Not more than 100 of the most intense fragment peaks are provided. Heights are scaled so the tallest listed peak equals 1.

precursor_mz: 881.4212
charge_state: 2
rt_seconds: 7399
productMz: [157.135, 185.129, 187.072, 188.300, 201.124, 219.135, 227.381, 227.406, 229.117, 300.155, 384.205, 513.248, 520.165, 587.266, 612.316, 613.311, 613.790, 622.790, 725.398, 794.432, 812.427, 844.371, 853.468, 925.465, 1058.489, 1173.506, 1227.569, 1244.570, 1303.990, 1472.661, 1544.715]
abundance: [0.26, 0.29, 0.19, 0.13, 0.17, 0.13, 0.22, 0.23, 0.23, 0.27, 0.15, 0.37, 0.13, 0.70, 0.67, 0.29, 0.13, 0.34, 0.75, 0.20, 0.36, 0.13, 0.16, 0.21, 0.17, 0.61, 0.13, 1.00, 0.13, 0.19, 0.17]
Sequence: VFHEVLSMDDALDALS - 99%
Modified residues: none | Calculated mass: 1760.8291 Da | Mass error: -0.7 ppm | Matched intensity: 81% | Bond coverage: 10 of 15 | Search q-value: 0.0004 | Taxon: Streptococcus pneumoniae | Precursor neutral mass: 1760.828 Da
Assignments:
157.135 internal-AL-CO
185.129 internal-AL
187.072 internal-DA
201.124 y(2)-H2O
219.135 y(2)
229.117 internal-EV
300.155 internal-DAL
384.205 b(3)
513.248 b(4)
587.266 b(10)++
612.316 b(5)
613.790 b(11)-H2O++
622.790 b(11)++
725.398 b(6)
794.432 b(7)-H2O
812.427 b(7)
925.465 b(8)-H2O
1058.489 b(9)
1173.506 b(10)
1244.570 b(11)
1472.661 b(13)

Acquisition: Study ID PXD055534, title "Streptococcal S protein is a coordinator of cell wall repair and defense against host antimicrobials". Species sampled: Streptococcus pneumoniae D39. Sample conditions: strain: D39; material: cell lysate; medium: C+Y medium; time: exponential phase (OD600 0.2); extract: GFP-Trap pull-down. Digestion: trypsin. Data were collected on Orbitrap Exploris 480.